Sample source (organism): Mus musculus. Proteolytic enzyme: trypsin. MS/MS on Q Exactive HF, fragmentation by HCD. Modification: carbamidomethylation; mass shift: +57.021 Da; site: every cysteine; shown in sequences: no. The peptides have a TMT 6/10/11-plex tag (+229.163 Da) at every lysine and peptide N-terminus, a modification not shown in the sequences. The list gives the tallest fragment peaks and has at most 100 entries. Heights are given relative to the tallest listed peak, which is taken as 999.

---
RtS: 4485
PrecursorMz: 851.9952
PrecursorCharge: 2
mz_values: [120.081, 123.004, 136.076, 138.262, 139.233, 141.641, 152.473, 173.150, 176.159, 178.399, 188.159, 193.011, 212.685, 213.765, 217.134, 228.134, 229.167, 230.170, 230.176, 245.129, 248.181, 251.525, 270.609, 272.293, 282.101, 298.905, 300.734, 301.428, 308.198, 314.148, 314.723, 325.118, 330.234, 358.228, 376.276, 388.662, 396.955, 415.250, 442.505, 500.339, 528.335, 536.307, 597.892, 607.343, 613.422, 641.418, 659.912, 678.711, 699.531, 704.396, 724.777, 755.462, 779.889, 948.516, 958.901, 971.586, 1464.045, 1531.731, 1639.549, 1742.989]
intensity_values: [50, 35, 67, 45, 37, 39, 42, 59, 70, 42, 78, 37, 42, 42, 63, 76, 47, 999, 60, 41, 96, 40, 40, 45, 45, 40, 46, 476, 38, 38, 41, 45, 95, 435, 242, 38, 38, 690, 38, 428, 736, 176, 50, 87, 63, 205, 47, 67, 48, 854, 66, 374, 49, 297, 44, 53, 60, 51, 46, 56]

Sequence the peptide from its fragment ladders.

Neutral mass 1701.976 Da (precursor m/z 851.9952, 2+).

y series read C-terminus first; origin at water plus a proton (19.018):
y1 376.276: +357.258 = K(+229.16)
y2 536.307: +160.031 = C(+57.02)
y3 607.343: +71.036 = A
y4 704.396: +97.053 = P
y6 948.516: +244.120 = a mass that would fit F + P, or L/I + M
From the final y ion to the whole peptide (MH+): 754.47 = residues not identified by this step

b series, read from the N-terminus, beginning at a proton (1.007):
b1 358.228: +357.221 = Q with the terminal +229.16
b2 415.250: +57.022 = G
b3 528.335: +113.085 = L/I
b4 641.418: +113.083 = L/I
b5 755.462: +114.044 = N

These singly charged ions give only part of the sequence: QGLLN<244.120>PACK. Any L could be I.

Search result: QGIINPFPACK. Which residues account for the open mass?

244.120 Da is PF, whose residues add up to 244.121.
Whole peptide: calculated 1701.964 Da, measured 1701.976.

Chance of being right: 0.90
Peak assignments: 376.276 y1+, 536.307 y2+, 607.343 y3+, 704.396 y4+, 948.516 y6+, 358.228 b1+, 415.250 b2+, 528.335 b3+, 641.418 b4+, 755.462 b5+, 330.234 a1+, 500.339 a3+, 613.422 a4+, 217.134 PF-CO internal, 228.134 IN internal, 245.129 PF internal, 120.081 immonium F, 230.170 tag ion